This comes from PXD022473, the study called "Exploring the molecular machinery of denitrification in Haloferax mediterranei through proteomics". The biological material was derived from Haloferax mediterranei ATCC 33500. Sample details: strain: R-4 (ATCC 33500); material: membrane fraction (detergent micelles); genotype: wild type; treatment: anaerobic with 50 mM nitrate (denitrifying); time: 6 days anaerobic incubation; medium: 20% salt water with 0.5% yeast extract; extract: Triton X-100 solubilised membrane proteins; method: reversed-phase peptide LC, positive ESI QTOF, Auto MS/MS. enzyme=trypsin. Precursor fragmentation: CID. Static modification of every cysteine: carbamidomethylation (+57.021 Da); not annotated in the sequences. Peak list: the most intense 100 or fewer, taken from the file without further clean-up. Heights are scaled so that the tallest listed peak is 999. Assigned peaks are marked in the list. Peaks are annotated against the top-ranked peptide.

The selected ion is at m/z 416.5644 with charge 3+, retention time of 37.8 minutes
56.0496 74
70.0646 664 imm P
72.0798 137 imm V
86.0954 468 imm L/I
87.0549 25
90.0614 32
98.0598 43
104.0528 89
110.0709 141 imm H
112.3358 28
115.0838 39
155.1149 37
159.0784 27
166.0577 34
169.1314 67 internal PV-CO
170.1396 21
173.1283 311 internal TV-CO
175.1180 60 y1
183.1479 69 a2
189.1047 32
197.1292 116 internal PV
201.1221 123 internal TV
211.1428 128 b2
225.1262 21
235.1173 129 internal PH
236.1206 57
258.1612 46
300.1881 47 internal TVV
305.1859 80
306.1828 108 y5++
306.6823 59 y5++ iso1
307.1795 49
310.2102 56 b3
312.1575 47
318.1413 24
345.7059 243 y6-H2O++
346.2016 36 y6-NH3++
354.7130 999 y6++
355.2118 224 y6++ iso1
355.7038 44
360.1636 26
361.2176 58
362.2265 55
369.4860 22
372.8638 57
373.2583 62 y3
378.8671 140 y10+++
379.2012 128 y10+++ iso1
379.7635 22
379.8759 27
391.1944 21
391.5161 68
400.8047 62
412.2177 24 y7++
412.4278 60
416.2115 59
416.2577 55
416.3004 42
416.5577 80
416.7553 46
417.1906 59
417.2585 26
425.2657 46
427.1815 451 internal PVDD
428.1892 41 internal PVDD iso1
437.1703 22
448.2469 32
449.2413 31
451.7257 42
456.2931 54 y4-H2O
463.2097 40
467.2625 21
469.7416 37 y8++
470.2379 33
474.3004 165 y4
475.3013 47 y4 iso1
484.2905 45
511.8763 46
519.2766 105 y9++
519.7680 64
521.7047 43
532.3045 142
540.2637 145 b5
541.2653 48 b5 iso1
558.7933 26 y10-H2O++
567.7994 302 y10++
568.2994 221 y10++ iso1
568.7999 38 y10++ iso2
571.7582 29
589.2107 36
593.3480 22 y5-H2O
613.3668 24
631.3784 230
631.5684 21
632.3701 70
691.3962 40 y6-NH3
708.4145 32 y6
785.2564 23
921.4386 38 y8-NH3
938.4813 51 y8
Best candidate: LPVDDPHTVVR
Conf.: very high
Mods: none; Elemental formula: C55H90N16O17; Calculated monoisotopic mass: 1246.6670 Da; Precursor mass error: +3.5 ppm; Share of listed intensity explained: 70%; Protein's organism: Haloferax mediterranei; Order not shown by the fragments: none